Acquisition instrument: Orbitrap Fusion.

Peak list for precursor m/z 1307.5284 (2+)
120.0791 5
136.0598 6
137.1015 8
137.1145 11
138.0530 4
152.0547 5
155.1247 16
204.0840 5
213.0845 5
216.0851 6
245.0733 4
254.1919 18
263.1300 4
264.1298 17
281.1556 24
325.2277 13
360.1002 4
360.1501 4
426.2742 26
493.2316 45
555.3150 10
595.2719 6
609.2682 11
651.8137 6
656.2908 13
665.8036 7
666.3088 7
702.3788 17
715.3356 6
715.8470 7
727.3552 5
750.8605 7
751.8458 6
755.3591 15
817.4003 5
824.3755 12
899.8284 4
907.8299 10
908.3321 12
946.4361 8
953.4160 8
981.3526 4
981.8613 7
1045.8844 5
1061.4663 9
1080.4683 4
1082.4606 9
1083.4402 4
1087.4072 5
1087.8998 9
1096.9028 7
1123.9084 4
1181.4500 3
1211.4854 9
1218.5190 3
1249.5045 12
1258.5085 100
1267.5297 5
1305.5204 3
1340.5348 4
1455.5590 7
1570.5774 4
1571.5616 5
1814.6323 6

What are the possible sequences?
NR[+10.0083]PDYVS[+79.9663]EEEEDDEDFETAVK[+8.0142]
Estimated probability: 99%
Could also be: none close

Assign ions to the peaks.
{"120.0791": "Imm-F", "137.1145": "y1-H2O", "155.1247": "y1", "213.0845": "PD internal", "245.0733": "ED internal", "254.1919": "y2", "263.1300": "YV internal", "264.1298": "b2-NH3", "281.1556": "b2", "325.2277": "y3", "360.1002": "EDD internal", "426.2742": "y4", "493.2316": "b4", "555.3150": "y5", "656.2908": "b5", "702.3788": "y6", "727.3552": "a6", "755.3591": "b6", "817.4003": "y7", "824.3755": "b7-H3PO4", "907.8299": "b15-H3PO4++", "908.3321": "b15-H3PO4++ iso1", "946.4361": "y8", "953.4160": "b8-H3PO4", "1045.8844": "b17-H3PO4++", "1061.4663": "y9", "1082.4606": "b9-H3PO4", "1181.4500": "b20-H3PO4++", "1258.5085": "prec-H3PO4++", "1340.5348": "b11-H3PO4", "1455.5590": "b12-H3PO4", "1570.5774": "b13-H3PO4", "1571.5616": "b13-H3PO4 iso1"}